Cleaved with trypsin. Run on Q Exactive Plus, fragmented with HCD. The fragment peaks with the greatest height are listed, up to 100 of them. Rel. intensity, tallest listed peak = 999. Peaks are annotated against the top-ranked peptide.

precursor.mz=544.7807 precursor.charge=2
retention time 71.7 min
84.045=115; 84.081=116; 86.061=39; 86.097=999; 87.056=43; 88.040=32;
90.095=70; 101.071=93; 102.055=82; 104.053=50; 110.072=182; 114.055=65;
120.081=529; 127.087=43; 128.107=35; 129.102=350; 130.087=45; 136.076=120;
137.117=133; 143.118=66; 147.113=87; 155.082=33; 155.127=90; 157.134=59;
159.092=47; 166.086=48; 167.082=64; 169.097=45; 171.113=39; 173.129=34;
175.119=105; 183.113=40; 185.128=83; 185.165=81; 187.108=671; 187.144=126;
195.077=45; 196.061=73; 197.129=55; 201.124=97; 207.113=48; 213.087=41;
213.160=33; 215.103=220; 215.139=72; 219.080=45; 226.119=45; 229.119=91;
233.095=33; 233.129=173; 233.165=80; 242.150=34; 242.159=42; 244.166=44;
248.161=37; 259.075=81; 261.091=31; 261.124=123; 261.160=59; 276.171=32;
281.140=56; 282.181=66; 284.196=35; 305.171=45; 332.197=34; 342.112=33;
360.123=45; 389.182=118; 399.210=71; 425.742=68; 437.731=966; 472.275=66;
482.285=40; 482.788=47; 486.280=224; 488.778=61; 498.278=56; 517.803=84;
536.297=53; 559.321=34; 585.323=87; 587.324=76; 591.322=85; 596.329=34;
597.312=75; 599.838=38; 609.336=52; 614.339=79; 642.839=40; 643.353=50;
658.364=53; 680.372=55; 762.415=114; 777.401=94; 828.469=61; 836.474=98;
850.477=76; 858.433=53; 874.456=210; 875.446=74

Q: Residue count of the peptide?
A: Residues: 9.

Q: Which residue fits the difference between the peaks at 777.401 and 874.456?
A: Here the gap is 97.055, a match for proline (P) with its residue mass of 97.053.

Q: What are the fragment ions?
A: 155.13 [y1 +K(+8)] | 242.16 [y2 +S] | 486.28 [y4 +PF] | 614.34 [y5 +Q] | 777.40 [y6 +Y] | 874.46 [y7 +P] | 437.73 [y7(2+)] | 215.10 [b2 +DV] | 137.12 [y1-18] | 596.33 [y5-18] | 597.31 [y5-17] | 88.04 [a1] | 187.11 [a2] | 389.18 [internal-PYQ] | 84.05 [imm. Q-17] | 101.07 [imm. Q] | 120.08 [imm. F] | 136.08 [imm. Y]

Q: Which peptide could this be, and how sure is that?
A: DVPYQPFSK(+8)
Conf.: almost certain

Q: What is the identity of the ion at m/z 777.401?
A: You are looking at y6 at m/z 777.401, which corresponds to the last 6 residues (YQPFSK), charge 1+.

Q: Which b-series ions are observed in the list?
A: b2.

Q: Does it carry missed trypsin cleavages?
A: No, none.